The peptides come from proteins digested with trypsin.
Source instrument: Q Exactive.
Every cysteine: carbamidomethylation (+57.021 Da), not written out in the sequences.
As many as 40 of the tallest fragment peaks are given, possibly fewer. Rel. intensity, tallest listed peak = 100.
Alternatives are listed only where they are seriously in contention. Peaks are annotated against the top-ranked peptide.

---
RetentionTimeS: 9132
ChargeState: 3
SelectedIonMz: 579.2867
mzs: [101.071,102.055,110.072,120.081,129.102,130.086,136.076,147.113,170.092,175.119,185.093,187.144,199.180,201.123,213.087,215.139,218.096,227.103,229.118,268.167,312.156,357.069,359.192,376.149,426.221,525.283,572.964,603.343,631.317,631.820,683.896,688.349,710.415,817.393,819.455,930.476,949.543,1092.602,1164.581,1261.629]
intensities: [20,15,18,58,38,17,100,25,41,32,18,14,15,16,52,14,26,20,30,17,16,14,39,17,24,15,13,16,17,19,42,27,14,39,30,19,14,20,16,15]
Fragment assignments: {"y(1) +R": 175.119, "y(3) +HN": 426.221, "y(4) +V": 525.283, "y(5) +Y": 688.349, "y(6) +E": 817.393, "y(7) +L": 930.476, "y(9) +SF": 1164.581, "y(10) +P": 1261.629, "y(10)(2+)": 631.317, "b(3) +YPD": 376.149, "internal-PDV": 312.156, "imm(E)": 102.055, "imm(H)": 110.072, "imm(F)": 120.081, "imm(Y)": 136.076, "y(10)(2+) M+1": 631.820}
Likeliest peptide: YPDVPSFLEYVHNR
Chance of being right: 0.99
Monoisotopic mass: 1734.8366 Da; Explained intensity: 44%; Bonds covered: 9 of 13; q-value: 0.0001